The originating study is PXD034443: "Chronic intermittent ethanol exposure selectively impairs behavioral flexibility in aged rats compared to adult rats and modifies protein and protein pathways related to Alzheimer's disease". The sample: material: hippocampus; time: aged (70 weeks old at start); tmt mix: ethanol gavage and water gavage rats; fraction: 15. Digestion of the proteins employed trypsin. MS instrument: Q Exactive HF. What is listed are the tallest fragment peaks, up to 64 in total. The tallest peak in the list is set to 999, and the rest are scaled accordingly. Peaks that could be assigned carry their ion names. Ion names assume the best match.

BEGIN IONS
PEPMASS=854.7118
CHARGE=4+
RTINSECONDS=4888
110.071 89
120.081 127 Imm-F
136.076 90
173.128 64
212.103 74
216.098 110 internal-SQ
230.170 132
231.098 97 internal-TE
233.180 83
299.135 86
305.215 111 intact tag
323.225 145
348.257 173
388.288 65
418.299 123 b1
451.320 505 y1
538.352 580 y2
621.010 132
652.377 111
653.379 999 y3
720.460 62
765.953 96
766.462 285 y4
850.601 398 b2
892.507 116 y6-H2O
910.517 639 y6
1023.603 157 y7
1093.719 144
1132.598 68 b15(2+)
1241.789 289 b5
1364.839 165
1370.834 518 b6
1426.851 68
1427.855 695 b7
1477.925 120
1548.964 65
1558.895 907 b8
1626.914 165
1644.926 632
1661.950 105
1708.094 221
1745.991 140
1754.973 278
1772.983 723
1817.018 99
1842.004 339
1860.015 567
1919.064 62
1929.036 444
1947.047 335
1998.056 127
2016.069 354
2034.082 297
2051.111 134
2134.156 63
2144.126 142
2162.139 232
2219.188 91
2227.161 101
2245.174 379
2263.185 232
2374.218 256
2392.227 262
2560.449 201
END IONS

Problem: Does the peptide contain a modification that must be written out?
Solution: Yep: a TMTpro tag on the N-terminus, a TMTpro tag on K2, deamidation on N21 and a TMTpro tag on K23.

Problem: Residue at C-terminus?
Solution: It is lysine (K).

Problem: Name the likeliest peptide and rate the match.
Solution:
1. (tmtpro)-LK(tmtpro)PFFEGMSQSSSQTEIGSLN(deam)SK(tmtpro) (near certain)

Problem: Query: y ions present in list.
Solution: y1, y2, y3, y4, y6 and y7.

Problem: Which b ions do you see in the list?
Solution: b1, b2, b5, b6, b7, b8 and b15.

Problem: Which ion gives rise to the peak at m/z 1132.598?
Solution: The peak at m/z 1132.598 is b15(2+): the first 15 residues (LKPFFEGMSQSSSQT), charge 2+.